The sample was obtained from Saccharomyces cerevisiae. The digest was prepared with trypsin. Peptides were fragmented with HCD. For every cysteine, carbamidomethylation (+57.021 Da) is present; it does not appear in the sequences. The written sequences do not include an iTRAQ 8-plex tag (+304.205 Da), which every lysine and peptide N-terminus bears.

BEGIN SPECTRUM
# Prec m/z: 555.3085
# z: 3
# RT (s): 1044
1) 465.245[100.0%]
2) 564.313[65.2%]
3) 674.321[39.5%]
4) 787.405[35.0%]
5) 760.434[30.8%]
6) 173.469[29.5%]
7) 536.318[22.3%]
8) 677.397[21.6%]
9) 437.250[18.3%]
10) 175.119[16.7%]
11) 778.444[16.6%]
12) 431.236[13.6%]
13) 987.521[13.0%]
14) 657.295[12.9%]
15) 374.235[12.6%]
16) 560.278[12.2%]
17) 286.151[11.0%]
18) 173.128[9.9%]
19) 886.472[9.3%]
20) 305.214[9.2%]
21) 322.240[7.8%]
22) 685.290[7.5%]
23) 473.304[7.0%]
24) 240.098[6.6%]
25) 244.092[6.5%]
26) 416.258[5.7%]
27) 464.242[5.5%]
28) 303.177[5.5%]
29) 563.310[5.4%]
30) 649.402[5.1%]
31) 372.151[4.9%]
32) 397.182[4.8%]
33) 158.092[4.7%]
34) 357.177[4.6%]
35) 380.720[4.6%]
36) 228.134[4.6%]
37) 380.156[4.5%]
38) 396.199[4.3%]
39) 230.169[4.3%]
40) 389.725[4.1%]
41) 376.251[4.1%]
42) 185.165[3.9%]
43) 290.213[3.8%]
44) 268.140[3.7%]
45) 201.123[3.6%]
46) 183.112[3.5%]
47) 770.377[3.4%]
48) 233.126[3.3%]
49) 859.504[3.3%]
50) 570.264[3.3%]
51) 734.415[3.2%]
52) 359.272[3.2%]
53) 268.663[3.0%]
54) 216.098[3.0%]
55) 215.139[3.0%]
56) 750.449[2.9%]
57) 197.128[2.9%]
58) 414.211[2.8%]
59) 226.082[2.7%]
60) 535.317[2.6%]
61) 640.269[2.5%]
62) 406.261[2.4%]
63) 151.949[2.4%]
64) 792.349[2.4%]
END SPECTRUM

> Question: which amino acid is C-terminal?
Arginine, i.e. R.

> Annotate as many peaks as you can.
175.12 y1+; 303.18 y2+; 431.24 y3+; 560.28 y4+; 674.32 y5+; 787.41 y6+; 886.47 y7+; 987.52 y8+; 465.25 b1+; 564.31 b2+; 677.40 b3+; 778.44 b4+; 158.09 y1-NH3+; 286.15 y2-NH3+; 414.21 y3-NH3+; 657.30 y5-NH3+; 770.38 y6-NH3+; 760.43 b4-H2O+; 859.50 b5-H2O+; 437.25 a1+; 536.32 a2+; 649.40 a3+; 750.45 a4+; 173.13 internal-TV-CO; 183.11 internal-TV-H2O; 197.13 internal-LT-H2O; 201.12 internal-TV; 215.14 internal-LT; 216.10 internal-NE-CO; 226.08 internal-NE-H2O; 228.13 internal-IN; 244.09 internal-NE; 357.18 internal-INE; 372.15 internal-NEQ; 305.21 tag ion

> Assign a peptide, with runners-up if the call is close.
CVLTVINEQQR (prob. 0.99)

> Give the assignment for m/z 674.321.
m/z 674.321 is y5+: the last 5 residues (NEQQR), charge 1+.